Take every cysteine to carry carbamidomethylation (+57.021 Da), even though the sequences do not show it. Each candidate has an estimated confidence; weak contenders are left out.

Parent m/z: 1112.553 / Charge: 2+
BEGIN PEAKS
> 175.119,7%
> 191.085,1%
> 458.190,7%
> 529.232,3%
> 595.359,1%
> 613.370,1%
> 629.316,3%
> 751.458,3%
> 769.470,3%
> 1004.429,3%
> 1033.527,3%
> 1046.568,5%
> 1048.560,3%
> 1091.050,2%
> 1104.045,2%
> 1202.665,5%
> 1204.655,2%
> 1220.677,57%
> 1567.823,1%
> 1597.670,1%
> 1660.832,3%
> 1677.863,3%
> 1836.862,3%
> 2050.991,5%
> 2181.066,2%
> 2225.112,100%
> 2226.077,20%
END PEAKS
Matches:
1) TSTWAPSASDPAPADRPLLDR	90%
Modified residues: none; Chemical formula: C96H150N28O33; Backbone bonds with an ion: 5 of 20; Organism: Streptomyces rimosus; Neutral mass: 2223.091 Da; Order not fixed by the main ion series: T1-A5, P6-D10, P11-D15, P17-D20
Fragment annotation:
175.119	y1
458.190	int(PSASD)
595.359	y5-H2O
613.370	y5
751.458	y6-H2O
769.470	y6
1004.429	b10
1104.045	prec-NH3^2
1202.665	y11-H2O
1220.677	y11
1660.832	y16-NH3
1677.863	y16

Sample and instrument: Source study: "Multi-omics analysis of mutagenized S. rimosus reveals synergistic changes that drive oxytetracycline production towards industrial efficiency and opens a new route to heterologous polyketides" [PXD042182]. Source species: Streptomyces rimosus subsp. rimosus. The sample: material: cells. Peptides were produced with trypsin as the protease. Instrument: Q Exactive HF. Fragments with a clear isotope pattern were recalculated as singly charged ions.